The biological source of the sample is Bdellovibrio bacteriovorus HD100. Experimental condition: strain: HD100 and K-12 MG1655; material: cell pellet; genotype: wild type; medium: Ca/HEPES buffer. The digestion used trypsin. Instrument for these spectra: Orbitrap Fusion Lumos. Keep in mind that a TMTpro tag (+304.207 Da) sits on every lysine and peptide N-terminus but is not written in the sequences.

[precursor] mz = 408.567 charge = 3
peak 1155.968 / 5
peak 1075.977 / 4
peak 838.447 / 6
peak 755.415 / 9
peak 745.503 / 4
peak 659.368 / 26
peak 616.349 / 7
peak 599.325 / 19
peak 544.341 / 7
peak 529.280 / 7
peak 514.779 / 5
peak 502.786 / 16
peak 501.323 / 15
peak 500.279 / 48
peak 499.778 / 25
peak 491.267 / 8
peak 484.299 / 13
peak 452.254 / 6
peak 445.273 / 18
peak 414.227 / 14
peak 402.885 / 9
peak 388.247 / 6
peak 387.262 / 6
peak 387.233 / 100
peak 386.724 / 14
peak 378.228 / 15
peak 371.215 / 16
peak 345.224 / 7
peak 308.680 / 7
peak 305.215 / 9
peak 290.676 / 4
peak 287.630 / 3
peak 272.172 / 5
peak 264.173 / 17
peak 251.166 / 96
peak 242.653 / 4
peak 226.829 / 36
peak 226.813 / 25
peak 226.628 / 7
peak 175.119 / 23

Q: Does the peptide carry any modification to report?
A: Yes, the peptide is modified: oxidation on M1.

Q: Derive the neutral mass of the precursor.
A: Result 1222.679 Da; calc: (m/z − 1.00728) × 3.

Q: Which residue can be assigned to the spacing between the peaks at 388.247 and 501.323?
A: The separation is 113.076, consistent with leucine or isoleucine (L/I) at residue mass 113.084.

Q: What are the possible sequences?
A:
1) M[+15.9949]GVDLGRR 99%

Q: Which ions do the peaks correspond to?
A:
175.119  y1 +R
388.247  y3 +GR
501.323  y4 +L
251.166  y4 2+
616.349  y5 +D
308.680  y5 2+
386.724  y7 2+ +GV
452.254  b1 +M[+15.9949]
371.215  y3-NH3
484.299  y4-NH3
242.653  y4-NH3 2+
599.325  y5-NH3
755.415  y7-NH3
445.273  b2-CH4SO
491.267  b2-H2O
544.341  b3-CH4SO
659.368  b4-CH4SO
387.233  prec-CH4SO 3+
402.885  prec-NH3 3+
305.215  tag ion

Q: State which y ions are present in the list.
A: y1, y3, y4, y5 and y7.

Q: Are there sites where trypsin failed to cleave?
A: Cleavage was missed after R7, for a total of 1.